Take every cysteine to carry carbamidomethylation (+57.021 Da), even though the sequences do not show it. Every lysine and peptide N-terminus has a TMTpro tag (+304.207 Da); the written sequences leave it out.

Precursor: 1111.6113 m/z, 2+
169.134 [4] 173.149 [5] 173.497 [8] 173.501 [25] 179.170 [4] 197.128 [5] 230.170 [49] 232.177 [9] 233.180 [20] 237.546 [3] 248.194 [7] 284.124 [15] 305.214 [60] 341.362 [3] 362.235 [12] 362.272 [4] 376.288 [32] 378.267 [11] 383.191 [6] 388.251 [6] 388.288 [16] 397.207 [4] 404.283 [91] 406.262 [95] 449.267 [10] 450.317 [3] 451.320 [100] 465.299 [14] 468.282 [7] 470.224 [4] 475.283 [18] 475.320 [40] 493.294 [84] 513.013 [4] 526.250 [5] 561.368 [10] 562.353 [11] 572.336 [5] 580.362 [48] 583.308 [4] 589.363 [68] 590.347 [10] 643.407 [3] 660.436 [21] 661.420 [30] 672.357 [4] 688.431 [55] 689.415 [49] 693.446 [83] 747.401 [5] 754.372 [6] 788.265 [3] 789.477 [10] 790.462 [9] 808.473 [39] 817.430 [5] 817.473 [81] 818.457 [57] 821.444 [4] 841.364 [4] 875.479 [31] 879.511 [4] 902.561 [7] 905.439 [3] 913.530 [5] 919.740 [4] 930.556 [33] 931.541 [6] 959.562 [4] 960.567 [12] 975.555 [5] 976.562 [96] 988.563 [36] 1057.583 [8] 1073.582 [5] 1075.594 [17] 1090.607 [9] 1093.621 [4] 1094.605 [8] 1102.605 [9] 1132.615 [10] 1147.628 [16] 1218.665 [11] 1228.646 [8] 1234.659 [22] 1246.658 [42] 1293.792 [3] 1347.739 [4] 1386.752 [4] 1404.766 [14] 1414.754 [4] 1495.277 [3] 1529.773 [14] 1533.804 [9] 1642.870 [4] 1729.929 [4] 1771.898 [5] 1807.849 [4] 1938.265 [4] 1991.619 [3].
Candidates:
  TSPVEGLSGNPADLEK, probability 0.99
Modifications: only the fixed ones | Matched intensity: 61% | Observed mass: 2221.208 Da | Stretches of unproven order: none
Peak identities: internal-PV-CO = 169.134 | internal-PV = 197.128 | internal-PAD = 284.124 | intact tag = 305.214 | a1 = 378.267 | internal-PVEG = 383.191 | internal-PADL = 397.207 | b1 = 406.262 | y1 = 451.320 | a2 = 465.299 | b2-H2O = 475.283 | b2 = 493.294 | internal-PADLE = 526.250 | a3 = 562.353 | b3-H2O = 572.336 | y2 = 580.362 | internal-PVEGLS = 583.308 | b3 = 590.347 | a4 = 661.420 | b4 = 689.415 | y3 = 693.446 | y4-H2O = 790.462 | y4 = 808.473 | b5 = 818.457 | b6 = 875.479 | y5 = 879.511 | a7 = 960.567 | y6 = 976.562 | b7 = 988.563 | b8-H2O = 1057.583 | y7-NH3 = 1073.582 | b8 = 1075.594 | y7 = 1090.607 | prec-H2O++ = 1102.605 | b9 = 1132.615 | y8 = 1147.628 | a10 = 1218.665 | b10-H2O = 1228.646 | y9 = 1234.659 | b10 = 1246.658 | y10 = 1347.739 | y11-H2O = 1386.752 | y11 = 1404.766 | b12 = 1414.754 | b13 = 1529.773 | y12 = 1533.804 | b14 = 1642.870 | y14 = 1729.929 | b15 = 1771.898

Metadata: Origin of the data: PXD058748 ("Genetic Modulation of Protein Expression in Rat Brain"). Species sampled: Rattus norvegicus. Enzymatic digestion was performed using trypsin. The instrument was Orbitrap Fusion, and the fragmentation method was HCD.